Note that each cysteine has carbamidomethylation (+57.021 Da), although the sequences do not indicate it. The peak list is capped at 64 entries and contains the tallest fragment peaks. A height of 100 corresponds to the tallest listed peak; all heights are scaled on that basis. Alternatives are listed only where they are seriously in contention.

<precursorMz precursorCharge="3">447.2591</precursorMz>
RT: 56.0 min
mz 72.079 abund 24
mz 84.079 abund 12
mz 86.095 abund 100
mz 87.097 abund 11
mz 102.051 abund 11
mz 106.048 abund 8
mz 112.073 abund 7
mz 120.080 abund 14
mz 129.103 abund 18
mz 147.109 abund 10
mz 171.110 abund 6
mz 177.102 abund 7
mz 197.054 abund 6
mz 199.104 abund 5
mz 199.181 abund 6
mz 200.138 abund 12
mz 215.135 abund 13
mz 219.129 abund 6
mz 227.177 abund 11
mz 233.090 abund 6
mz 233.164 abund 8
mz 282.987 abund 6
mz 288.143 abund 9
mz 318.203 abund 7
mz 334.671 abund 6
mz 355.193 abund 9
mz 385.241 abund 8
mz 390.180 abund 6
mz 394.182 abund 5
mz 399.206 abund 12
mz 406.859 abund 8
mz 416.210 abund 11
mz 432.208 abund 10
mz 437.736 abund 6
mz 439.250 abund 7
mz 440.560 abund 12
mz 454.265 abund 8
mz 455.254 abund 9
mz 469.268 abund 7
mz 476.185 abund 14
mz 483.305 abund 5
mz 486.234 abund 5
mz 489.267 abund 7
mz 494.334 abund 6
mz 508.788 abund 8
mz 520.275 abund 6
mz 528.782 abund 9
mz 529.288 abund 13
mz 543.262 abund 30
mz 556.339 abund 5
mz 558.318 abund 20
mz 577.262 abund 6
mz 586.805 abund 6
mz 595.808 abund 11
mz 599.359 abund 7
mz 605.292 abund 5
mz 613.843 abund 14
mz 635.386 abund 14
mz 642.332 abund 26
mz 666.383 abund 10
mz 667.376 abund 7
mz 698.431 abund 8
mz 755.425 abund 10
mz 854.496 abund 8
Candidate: LGLTTVLVGSSHR
Conf.: 0.99
Not ruled out: n/a
Formula: C58H102N18O18 | Error: -4.8 ppm | Intensity explained: 40% | Bond coverage: 10 of 12 | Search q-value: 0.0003 | Protein match: Uncharacterized protein (L484_025271, W9S2C3) | Residues: 227-239 | Order not shown by the fragments: S11-R13
Marked peaks:
y3 +SHR: 399.206
y4 +S: 486.234
y5 +G: 543.262
y6 +V: 642.332
y7 +L: 755.425
y8 +V: 854.496
y10 2+ +TT: 528.782
y12 2+ +GL: 613.843
b2 +LG: 171.110
b4 +LT: 385.241
b7 +TVL: 698.431
y9-H2O 2+: 469.268
y10-NH3 2+: 520.275
Imm-V: 72.079
Imm-L/I: 86.095
Imm-L/I 13C: 87.097

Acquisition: Taxon: Morus alba. Sample details: material: suspension culture cells; extract: total protein, phenol extraction, tryptic digest; treatment: control (unelicited); time: 72 h. The digestion used trypsin. The spectra come from 6550 iFunnel Q-TOF LC/MS, and fragmentation was by CID.